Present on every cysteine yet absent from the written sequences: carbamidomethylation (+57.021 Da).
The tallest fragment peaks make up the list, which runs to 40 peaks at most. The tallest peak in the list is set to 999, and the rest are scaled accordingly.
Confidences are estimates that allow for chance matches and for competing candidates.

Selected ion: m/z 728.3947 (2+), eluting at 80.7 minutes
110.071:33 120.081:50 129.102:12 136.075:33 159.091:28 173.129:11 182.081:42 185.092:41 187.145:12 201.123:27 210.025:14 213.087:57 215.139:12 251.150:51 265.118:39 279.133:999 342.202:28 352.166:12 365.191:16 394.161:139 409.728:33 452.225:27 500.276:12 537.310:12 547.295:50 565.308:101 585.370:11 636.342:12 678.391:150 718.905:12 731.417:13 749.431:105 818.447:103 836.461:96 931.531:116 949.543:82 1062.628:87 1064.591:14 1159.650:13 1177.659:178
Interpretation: LHNSLIASILDPY
ID confidence: confident, 99%
Not ruled out: n/a
Mods: none
Formula: C67H106N16O20
Precursor mass error: -1.4 ppm
Intensity explained: 92%
Cleavages seen: 11 of 12
Protein match: Macrophage mannose receptor 1 (MRC1, P22897)
Location: 1125-1137
Measured neutral mass: 1454.775 Da
Cleavage: one end was not made by the enzyme
Annotation:
110.071 33 immonium H
120.081 50 ?
129.102 12 ?
136.075 33 immonium Y
159.091 28 ?
173.129 11 internal SL-CO
182.081 42 y1
185.092 41 internal DP-CO
187.145 12 ?
201.123 27 internal SL
210.025 14 ?
213.087 57 internal DP
215.139 12 ?
251.150 51 b2
265.118 39 ?
279.133 999 y2
342.202 28 internal ILD
352.166 12 ?
365.191 16 b3
394.161 139 y3
409.728 33 b8-H2O++
452.225 27 b4
500.276 12 ?
537.310 12 a5
547.295 50 b5-H2O
565.308 101 b5
585.370 11 ?
636.342 12 ?
678.391 150 b6
718.905 12 ?
731.417 13 b7-H2O
749.431 105 b7
818.447 103 b8-H2O
836.461 96 b8
931.531 116 b9-H2O
949.543 82 b9
1062.628 87 b10
1064.591 14 ?
1159.650 13 b11-H2O
1177.659 178 b11

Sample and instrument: The specimen is from Homo sapiens. The sample: material: nasal mucosa tissue; clinical group: chronic rhinosinusitis. The digesting enzyme was trypsin. Instrument: Q Exactive HF (fragmentation by HCD).